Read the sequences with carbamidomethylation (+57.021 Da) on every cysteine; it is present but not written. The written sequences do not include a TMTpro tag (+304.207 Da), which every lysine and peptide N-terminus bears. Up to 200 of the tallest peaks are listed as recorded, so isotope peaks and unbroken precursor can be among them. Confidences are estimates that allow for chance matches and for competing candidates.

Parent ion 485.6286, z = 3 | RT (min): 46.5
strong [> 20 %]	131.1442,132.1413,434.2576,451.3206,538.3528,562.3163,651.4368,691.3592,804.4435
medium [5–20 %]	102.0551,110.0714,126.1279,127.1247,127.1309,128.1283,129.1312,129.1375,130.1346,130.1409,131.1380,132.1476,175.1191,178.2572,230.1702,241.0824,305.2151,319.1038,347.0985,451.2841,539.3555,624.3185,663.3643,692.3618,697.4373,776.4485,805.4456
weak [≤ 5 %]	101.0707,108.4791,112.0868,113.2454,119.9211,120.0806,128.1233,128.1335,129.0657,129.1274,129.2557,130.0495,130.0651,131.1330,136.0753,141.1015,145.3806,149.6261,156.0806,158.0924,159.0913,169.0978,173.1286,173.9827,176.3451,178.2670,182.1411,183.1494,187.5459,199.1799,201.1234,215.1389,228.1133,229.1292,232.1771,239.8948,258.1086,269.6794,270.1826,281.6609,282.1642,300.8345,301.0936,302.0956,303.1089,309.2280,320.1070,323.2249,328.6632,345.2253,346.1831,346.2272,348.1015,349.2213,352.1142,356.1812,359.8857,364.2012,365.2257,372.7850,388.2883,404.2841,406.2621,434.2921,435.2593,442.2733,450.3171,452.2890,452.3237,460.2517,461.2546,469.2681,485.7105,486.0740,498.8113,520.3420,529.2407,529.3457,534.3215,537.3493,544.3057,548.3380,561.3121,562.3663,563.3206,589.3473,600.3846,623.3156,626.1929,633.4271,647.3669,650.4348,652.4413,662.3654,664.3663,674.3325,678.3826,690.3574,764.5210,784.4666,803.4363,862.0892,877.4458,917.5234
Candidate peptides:
1) EQELLSK (0.99)
Molecular formula: C52[13C]14H113N11[15N]4O20
Monoisotopic mass: 1453.8637 Da
Precursor error: +0.2 ppm
Bonds covered: 6 of 6
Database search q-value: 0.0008
Protein: Titin (Ttn, A2ASS6)
Position in protein: 4038-4044
Organism: Mus musculus
Order taken from the database: none
Fragment matches: 101.0707 imm(Q) | 102.0551 imm(E) | 126.1279 reporter ion | 127.1247 reporter ion | 127.1309 reporter ion | 128.1233 reporter ion | 128.1283 reporter ion | 128.1335 reporter ion | 129.1274 reporter ion | 129.1312 reporter ion | 129.1375 reporter ion | 130.1346 reporter ion | 130.1409 reporter ion | 131.1330 reporter ion | 131.1380 reporter ion | 131.1442 reporter ion | 132.1413 reporter ion | 132.1476 reporter ion | 173.1286 internal LS-28 | 201.1234 internal LS | 258.1086 internal QE | 269.6794 y_2^2 | 270.1826 y_2^2 isotope | 305.2151 intact tag | 406.2621 a_1 | 434.2576 b_1 | 434.2921 y_1-17 | 435.2593 b_1 isotope | 451.3206 y_1 | 452.3237 y_1 isotope | 520.3420 y_2-18 | 534.3215 a_2 | 538.3528 y_2 | 539.3555 y_2 isotope | 544.3057 b_2-18 | 562.3163 b_2 | 563.3206 b_2 isotope | 633.4271 y_3-18 | 651.4368 y_3 | 652.4413 y_3 isotope | 663.3643 a_3 | 664.3663 a_3 isotope | 674.3325 b_3-17 | 691.3592 b_3 | 692.3618 b_3 isotope | 764.5210 y_4 | 776.4485 a_4 | 804.4435 b_4 | 805.4456 b_4 isotope | 917.5234 b_5

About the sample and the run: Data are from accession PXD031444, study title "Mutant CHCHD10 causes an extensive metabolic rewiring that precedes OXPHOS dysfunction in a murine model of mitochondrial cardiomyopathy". Material from Mus musculus was analysed. The study asks how mutant CHCHD10 drives metabolic rewiring and the mitochondrial integrated stress response in the heart before bioenergetic failure. Heart tissue from CHCHD10 knock-in mutant mice and wild-type controls was profiled by proteomics. Conditions of this sample: material: heart. Proteins were cut into peptides with trypsin. Fragmentation by HCD; spectra measured on Orbitrap Fusion Lumos.